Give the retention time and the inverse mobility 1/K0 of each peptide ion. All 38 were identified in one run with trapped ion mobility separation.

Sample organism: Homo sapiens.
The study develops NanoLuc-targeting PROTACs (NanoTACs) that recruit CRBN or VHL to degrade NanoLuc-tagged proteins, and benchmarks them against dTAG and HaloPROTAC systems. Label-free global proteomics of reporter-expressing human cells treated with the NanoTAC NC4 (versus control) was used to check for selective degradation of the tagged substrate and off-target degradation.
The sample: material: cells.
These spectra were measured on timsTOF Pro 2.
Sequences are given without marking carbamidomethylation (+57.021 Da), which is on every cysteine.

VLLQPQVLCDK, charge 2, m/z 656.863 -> 1/K0 0.951, RT 71.8 min
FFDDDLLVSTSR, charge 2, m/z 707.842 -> 1/K0 0.991, RT 90.8 min
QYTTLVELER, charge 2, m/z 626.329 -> 1/K0 0.914, RT 69.8 min
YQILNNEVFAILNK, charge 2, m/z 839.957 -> 1/K0 1.075, RT 103.1 min
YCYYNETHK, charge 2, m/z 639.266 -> 1/K0 0.909, RT 33.7 min
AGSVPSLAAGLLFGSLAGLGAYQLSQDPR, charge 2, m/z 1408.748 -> 1/K0 1.378, RT 118.0 min
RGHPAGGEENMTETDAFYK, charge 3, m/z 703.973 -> 1/K0 0.841, RT 47.8 min
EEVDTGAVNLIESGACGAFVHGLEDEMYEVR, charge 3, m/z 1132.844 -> 1/K0 1.110, RT 110.3 min
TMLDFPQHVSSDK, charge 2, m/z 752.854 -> 1/K0 0.991, RT 61.2 min
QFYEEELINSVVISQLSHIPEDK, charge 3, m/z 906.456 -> 1/K0 1.111, RT 109.0 min
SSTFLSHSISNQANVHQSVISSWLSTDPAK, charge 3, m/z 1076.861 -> 1/K0 1.107, RT 91.9 min
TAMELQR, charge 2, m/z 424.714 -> 1/K0 0.742, RT 36.3 min
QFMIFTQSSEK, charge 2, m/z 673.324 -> 1/K0 0.926, RT 74.2 min
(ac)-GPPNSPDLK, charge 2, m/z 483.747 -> 1/K0 0.795, RT 60.5 min
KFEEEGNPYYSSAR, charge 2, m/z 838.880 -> 1/K0 1.018, RT 46.0 min
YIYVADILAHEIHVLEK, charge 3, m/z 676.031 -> 1/K0 0.918, RT 106.7 min
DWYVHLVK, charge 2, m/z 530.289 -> 1/K0 0.855, RT 72.8 min
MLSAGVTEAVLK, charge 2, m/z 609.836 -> 1/K0 0.898, RT 72.6 min
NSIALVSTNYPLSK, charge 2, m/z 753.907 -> 1/K0 1.014, RT 77.2 min
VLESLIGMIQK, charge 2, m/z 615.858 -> 1/K0 0.921, RT 94.5 min
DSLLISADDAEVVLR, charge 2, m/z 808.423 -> 1/K0 1.068, RT 97.9 min
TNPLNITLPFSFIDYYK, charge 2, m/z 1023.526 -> 1/K0 1.165, RT 113.9 min
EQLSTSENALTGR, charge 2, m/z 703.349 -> 1/K0 0.954, RT 50.9 min
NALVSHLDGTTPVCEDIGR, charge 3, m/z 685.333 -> 1/K0 0.842, RT 72.1 min
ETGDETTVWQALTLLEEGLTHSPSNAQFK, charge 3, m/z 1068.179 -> 1/K0 1.057, RT 116.0 min
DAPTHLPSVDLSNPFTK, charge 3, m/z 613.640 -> 1/K0 0.829, RT 90.4 min
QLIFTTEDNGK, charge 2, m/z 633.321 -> 1/K0 0.912, RT 58.0 min
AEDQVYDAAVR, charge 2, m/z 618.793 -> 1/K0 0.871, RT 48.2 min
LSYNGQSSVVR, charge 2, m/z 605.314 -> 1/K0 0.882, RT 44.9 min
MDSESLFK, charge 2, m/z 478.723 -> 1/K0 0.797, RT 57.4 min
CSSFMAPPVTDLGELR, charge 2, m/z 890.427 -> 1/K0 1.073, RT 94.4 min
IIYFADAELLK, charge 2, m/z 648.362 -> 1/K0 0.949, RT 95.3 min
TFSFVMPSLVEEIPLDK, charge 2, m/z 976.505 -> 1/K0 1.149, RT 111.3 min
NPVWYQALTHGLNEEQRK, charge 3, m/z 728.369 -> 1/K0 0.934, RT 81.0 min
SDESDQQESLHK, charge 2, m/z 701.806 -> 1/K0 0.933, RT 11.9 min
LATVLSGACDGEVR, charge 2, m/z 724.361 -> 1/K0 0.950, RT 61.4 min
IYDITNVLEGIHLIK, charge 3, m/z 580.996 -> 1/K0 0.853, RT 107.0 min
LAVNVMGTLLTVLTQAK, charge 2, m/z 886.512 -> 1/K0 1.108, RT 117.0 min